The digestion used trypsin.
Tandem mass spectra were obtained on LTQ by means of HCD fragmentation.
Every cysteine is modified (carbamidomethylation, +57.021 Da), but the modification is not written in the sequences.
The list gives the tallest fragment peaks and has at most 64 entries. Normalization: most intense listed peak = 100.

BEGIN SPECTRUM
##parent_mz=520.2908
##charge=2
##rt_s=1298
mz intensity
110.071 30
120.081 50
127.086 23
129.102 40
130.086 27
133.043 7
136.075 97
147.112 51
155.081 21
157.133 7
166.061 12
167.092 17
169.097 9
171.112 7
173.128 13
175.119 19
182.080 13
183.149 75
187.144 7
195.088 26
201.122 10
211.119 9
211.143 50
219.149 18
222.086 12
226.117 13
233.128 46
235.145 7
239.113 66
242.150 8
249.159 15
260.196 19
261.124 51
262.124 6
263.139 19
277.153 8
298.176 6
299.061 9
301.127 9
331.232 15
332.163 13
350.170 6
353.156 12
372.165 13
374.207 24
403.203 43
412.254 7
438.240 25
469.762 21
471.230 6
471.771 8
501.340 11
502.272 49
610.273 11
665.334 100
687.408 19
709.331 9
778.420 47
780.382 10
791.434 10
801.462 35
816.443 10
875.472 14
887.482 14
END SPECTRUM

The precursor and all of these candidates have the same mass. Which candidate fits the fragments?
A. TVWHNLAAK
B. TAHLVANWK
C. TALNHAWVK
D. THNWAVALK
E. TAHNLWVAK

Candidate D: THNWAVALK. Matched b and y ion counts: 3 for A, 2 for B, 2 for C, 12 for D and 2 for E.

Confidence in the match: 99%
Peak assignments: y1 +K (147.112); y2 +L (260.196); y3 +A (331.232); y5 +AV (501.340); y6 +W (687.408); y7 +N (801.462); y8++ +H (469.762); b2 +TH (239.113); b3 +N (353.156); b5 +WA (610.273); b6 +V (709.331); b7 +A (780.382); y1-H2O (129.102); y1-NH3 (130.086); a2 (211.119); AVA internal (242.150); NWA internal (372.165); NWAV internal (471.230); imm(H) (110.071)